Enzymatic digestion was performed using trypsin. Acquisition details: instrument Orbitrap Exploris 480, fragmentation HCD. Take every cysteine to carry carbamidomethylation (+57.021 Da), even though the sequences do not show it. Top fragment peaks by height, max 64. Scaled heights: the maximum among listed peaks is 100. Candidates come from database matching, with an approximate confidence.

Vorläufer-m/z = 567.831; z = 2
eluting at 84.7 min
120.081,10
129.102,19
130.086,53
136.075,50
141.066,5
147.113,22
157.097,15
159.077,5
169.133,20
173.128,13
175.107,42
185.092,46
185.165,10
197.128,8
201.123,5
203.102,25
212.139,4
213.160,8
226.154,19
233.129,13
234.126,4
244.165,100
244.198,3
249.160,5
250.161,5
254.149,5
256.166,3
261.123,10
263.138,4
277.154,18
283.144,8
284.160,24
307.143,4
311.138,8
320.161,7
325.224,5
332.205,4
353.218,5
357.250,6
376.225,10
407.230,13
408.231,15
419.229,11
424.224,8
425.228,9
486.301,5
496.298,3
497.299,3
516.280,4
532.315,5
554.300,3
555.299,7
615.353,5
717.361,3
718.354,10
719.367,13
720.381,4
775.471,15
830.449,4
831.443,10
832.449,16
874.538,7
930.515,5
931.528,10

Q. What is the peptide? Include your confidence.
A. YPVGVYVLPK [almost certain, 99%]

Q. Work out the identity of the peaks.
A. 129.10 = y1-H2O; 130.09 = y1-NH3; 136.08 = imm Y; 147.11 = y1; 226.15 = y2-H2O; 233.13 = a2; 244.17 = y2; 254.15 = internal-PVG; 256.17 = internal-VGV; 261.12 = b2; 320.16 = internal-GVY; 353.22 = internal-PVGV; 357.25 = y3; 376.23 = internal-YVL; 419.23 = internal-VGVY; 486.30 = y9^2; 516.28 = b5; 615.35 = internal-PVGVYV; 775.47 = y7; 874.54 = y8
Another precursor seems to contribute: TTVLYFYPK (2+), giving 203.10 = b2; 407.23 = y3; 554.30 = y4; 717.36 = y5; 830.45 = y6